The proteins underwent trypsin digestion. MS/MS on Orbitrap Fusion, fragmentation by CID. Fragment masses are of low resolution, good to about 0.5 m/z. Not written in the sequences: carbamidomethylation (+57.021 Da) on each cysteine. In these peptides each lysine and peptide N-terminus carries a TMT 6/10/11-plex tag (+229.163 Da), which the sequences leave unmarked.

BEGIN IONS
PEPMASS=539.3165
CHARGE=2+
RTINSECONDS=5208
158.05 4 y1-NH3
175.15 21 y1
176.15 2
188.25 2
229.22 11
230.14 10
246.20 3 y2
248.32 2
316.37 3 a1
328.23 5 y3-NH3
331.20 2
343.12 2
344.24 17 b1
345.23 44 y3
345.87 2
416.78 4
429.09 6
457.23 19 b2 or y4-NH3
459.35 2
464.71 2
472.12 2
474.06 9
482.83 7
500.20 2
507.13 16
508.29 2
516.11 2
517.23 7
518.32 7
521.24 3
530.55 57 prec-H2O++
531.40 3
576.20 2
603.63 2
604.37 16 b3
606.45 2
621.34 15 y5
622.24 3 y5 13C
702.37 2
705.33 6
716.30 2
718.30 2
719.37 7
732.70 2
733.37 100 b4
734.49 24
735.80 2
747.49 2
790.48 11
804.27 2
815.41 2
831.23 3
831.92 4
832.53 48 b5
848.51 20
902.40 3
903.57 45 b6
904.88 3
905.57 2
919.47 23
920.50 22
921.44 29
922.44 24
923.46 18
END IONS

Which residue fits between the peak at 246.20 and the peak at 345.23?
The difference is 99.03, which corresponds to valine (V), residue mass 99.07.

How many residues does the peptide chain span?
The peptide is 7 residues long.

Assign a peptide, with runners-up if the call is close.
NLFEVAR (99%)

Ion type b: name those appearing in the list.
b1, b3, b4, b5 and b6.

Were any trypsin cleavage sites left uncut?
No site was missed.